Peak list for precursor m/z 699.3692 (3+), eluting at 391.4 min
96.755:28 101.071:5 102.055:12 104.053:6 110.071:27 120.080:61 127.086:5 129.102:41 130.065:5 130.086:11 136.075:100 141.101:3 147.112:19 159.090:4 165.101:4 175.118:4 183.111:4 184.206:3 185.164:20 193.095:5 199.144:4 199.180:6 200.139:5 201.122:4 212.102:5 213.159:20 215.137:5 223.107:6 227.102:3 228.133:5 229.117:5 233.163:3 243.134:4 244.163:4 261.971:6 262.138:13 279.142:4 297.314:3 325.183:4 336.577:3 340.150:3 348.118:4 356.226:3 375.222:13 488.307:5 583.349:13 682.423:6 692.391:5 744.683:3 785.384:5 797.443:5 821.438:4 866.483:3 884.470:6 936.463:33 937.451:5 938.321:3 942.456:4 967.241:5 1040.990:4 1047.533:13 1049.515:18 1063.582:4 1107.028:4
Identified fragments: 147.112 y1, 262.138 y2, 375.222 y3, 488.307 y4, 692.391 y6, 821.438 y7, 936.463 y8, 356.226 b4, 583.349 b6, 682.423 b7, 797.443 b8, 884.470 b9, 1047.533 b10, 129.102 y1-H2O, 130.086 y1-NH3, 141.101 b3-H2O^2, 866.483 b9-H2O, 185.164 internal LV-CO, 200.139 internal NL-CO, 201.122 internal LD-CO, 213.159 internal LV, 228.133 internal NL, 229.117 internal LD, 102.055 imm(E), 120.080 imm(F), 136.075 imm(Y)
Top hit: KLGGNLVDSYLDEGFLLDK, confident
PTMs: none
Calculated mass: 2095.0837 Da
Share of listed intensity explained: 66%
Bonds covered: 13 of 18
Protein: T-complex protein 1 subunit beta (TRIADDRAFT_61824, B3SC24)
Residues: 235-253
Residues the ladder does not order: K1-G4, N5-L6, G14-F15

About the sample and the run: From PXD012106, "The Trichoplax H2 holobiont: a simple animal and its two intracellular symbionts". Sample organism: Trichoplax sp. H2. The sample: material: whole animals. The proteins had been digested by trypsin. Instrument: Q Exactive; fragmentation: HCD.